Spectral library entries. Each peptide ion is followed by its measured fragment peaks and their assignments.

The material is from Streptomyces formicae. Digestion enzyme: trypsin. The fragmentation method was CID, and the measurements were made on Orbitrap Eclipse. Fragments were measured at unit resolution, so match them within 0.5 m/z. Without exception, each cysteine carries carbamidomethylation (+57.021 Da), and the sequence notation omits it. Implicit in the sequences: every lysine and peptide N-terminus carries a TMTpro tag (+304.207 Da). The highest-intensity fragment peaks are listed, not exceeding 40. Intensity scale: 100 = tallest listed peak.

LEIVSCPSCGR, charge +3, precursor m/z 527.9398
BEGIN PEAKS
288.65, 20 y5++
368.60, 15
369.11, 19 y6++
380.24, 66
380.76, 30
389.22, 28
412.16, 38 y7++
412.71, 21
414.70, 15 b5-H2O++
423.76, 39 b5++
424.30, 18
425.65, 13
449.19, 14
451.28, 17
476.27, 65
483.21, 61
483.78, 19
494.78, 50 b6-H2O++
495.24, 31
495.70, 17
510.20, 25
516.53, 21
518.73, 61 y9++
519.28, 40 a2
547.30, 42 b2
554.21, 34
576.22, 100 y5
577.15, 40 y5 isotope
588.72, 14
618.36, 20
660.43, 37 b3
661.40, 14 b3 isotope
733.36, 26
736.30, 15 y6
737.36, 39
738.29, 13
759.50, 45 b4
760.48, 19 b4 isotope
823.29, 23 y7
824.29, 14 y7 isotope
END PEAKS
Match probability: 0.99

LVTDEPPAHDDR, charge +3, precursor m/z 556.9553
BEGIN PEAKS
290.12, 7 y2
358.76, 3
404.20, 45 y7++
404.68, 12
459.68, 25 y8-H2O++
460.17, 7
462.74, 5
468.78, 4 y8++
475.72, 6
477.29, 12
477.76, 5
484.22, 5
484.74, 100
485.31, 6
513.31, 3
517.33, 6 b2
518.21, 4
534.65, 4
539.22, 7
542.21, 7 y4
547.77, 6
548.27, 9
548.88, 5
600.35, 6 b3-H2O
648.34, 5
690.37, 11 b10++
690.87, 6
710.36, 12 y6
711.26, 4 y6 isotope
716.44, 8 b4-NH3
733.45, 24 b4
734.42, 4 b4 isotope
754.99, 6
755.89, 3
756.43, 7
757.93, 5
807.37, 10 y7
862.48, 30 b5
863.52, 6 b5 isotope
869.35, 3
END PEAKS
Match probability: 0.99

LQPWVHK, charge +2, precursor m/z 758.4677
BEGIN PEAKS
305.21, 3
418.27, 14 b1
420.22, 26
451.29, 11 y1
540.69, 3
541.25, 3
546.31, 37 b2
547.28, 3 b2 isotope
548.28, 23
588.33, 22 y2
611.33, 7
637.22, 35
643.91, 3
645.37, 32
687.46, 6 y3
705.83, 7
706.29, 3
730.49, 100
740.43, 5
741.28, 8
749.43, 6 p-H2O++
749.86, 5
829.56, 6 b4
873.46, 3 y4
928.56, 19 b5
970.63, 49 y5
971.55, 8 y5 isotope
1065.58, 10 b6
1080.58, 4 y6-H2O
1081.62, 10 y6-NH3
1098.58, 4 y6
1286.72, 4
1354.70, 4
1355.81, 16
1356.79, 5
1357.78, 5
1358.79, 11
1359.76, 13
1360.82, 17
1361.78, 10
END PEAKS
Match probability: 0.99

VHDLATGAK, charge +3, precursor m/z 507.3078
BEGIN PEAKS
328.70, 17 b3++
329.10, 4
340.71, 4 y4++
371.19, 6
385.19, 42 b4++
385.73, 9
420.75, 91 b5++
421.28, 17
423.72, 5 y6-H2O++
449.16, 5
451.30, 47 y1
452.26, 6 y1 isotope
462.25, 39 b6-H2O++
462.74, 11
471.26, 51 b6++
471.77, 17
472.48, 5
480.88, 5
481.29, 5 y7-H2O++
489.32, 6
490.20, 5
490.89, 48
495.30, 18
495.72, 10
498.27, 14
499.84, 20 b7++
500.43, 4
501.39, 100 p-H2O+++
521.31, 6
522.35, 31 y2
526.25, 9 b8-H2O++
526.80, 5
535.25, 38 b8++
535.83, 15
579.37, 46 y3
580.36, 10 y3 isotope
680.43, 43 y4
681.45, 9 y4 isotope
751.44, 16 y5
853.39, 4
END PEAKS
Match probability: 0.99

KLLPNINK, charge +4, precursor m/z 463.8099
BEGIN PEAKS
283.20, 13 y2++
283.73, 4
321.99, 4
331.12, 3
339.71, 17 y3++
340.24, 3
388.24, 12
392.39, 17
414.70, 4
415.10, 7
417.34, 4
420.72, 31
422.18, 7
428.78, 4
430.06, 100
430.94, 7
436.66, 11
437.81, 4
440.28, 6
445.19, 9 y5++
445.75, 6
446.21, 7
447.15, 17
451.31, 30 y1
452.47, 5 y1 isotope
455.20, 56
482.27, 80 b3++
482.85, 30
548.27, 12 y2-NH3
565.33, 51 y2
566.33, 15 y2 isotope
587.33, 10
587.95, 86 b5++
588.42, 42
588.97, 4
644.39, 26 b6++
645.03, 16
701.38, 3 b7++
771.52, 3
808.24, 3
END PEAKS
Match probability: 0.98